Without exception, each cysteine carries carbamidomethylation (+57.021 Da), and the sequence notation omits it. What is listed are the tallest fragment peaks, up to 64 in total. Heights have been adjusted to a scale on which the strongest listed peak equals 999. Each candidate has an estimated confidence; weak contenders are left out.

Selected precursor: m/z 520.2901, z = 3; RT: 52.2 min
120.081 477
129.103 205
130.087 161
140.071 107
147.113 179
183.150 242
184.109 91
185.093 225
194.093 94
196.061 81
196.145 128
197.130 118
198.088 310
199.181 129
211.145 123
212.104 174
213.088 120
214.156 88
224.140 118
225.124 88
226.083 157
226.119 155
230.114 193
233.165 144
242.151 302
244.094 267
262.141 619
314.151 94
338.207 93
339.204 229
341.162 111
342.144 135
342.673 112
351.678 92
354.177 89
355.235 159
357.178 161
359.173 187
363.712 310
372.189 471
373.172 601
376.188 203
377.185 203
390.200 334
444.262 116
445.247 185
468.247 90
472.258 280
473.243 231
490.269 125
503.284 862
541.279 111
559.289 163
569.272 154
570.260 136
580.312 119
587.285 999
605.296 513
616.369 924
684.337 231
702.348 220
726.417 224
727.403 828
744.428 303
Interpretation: QTFIDPLQLLQDK
Reliability: 99%
Calculated mass: 1557.8403 Da
Precursor mass error: +5.3 ppm
Bond coverage: 11 of 12
Organism: Homo sapiens
Precursor neutral mass: 1557.848 Da
Ion assignments: {"b5-18": 587.285, "y5": 616.369, "y4": 503.284, "y6-17": 727.403, "y2": 262.141, "y3-17": 373.172, "b5": 605.296, "Imm-F": 120.081, "y3-18": 372.189, "y3": 390.200, "y6-18^2+": 363.712, "y6": 744.428, "int. LQ": 242.151, "b4-18": 472.258, "int. QD": 244.094, "int. PL-28": 183.150, "b4-17": 473.243, "b6-18": 684.337, "int. PLQ": 339.204, "y6-18": 726.417, "b6": 702.348, "y1-18": 129.103, "b3": 377.185, "int. FID": 376.188, "b2": 230.114, "b3-18": 359.173, "y1": 147.113, "b2-18": 212.104, "y1-17": 130.087, "int. LQD": 357.178, "int. LQL": 355.235, "b4": 490.269, "int. PL": 211.145, "b2-17": 213.088, "int. LQ-28": 214.156}

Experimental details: organism=Homo sapiens. Proteolytic enzyme: trypsin. Fragment ions were generated by HCD.